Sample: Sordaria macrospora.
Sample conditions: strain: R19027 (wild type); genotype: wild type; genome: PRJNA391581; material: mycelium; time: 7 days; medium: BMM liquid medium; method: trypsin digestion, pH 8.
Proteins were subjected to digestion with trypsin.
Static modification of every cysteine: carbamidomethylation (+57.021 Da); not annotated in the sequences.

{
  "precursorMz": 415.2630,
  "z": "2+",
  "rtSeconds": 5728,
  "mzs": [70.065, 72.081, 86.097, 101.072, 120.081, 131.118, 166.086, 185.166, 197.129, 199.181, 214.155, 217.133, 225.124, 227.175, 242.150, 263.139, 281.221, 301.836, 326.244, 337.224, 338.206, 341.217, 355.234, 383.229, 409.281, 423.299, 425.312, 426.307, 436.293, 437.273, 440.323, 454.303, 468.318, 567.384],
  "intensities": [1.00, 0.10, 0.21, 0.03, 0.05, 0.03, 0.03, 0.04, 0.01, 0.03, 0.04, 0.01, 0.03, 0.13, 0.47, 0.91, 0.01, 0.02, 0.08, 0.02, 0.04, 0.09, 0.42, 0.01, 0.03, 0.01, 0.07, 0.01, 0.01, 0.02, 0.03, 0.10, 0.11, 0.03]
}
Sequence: IQILVPF
Probability correct: 0.95
Lower-ranked matches: none close
Formula: C42H68N8O9
Calculated monoisotopic mass: 828.5109 Da
Mass error: +0.6 ppm
Matched intensity: 92%
Bonds covered: 5 of 6
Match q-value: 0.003
Protein: Histone acetyltransferase type B catalytic subunit (SMACR_08892, A0A8S9A613)
Location: 154-160
Measured neutral mass: 828.511 Da
Peptide ends: one end was not made by the enzyme
Order not fixed by the main ion series: I1-Q2
Fragment ions: y1 166.086, y2 263.139, b2 242.150, b3 355.234, b4 468.318, b5 567.384, b2-NH3 225.124, b3-H2O 337.224, b3-NH3 338.206, a2 214.155, a4 440.323, VP internal 197.129, IL-CO internal 199.181, IL internal 227.175, ILV internal 326.244, ILVP internal 423.299, QILV internal 454.303, imm P 70.065, imm V 72.081, imm L/I 86.097, imm Q 101.072, imm F 120.081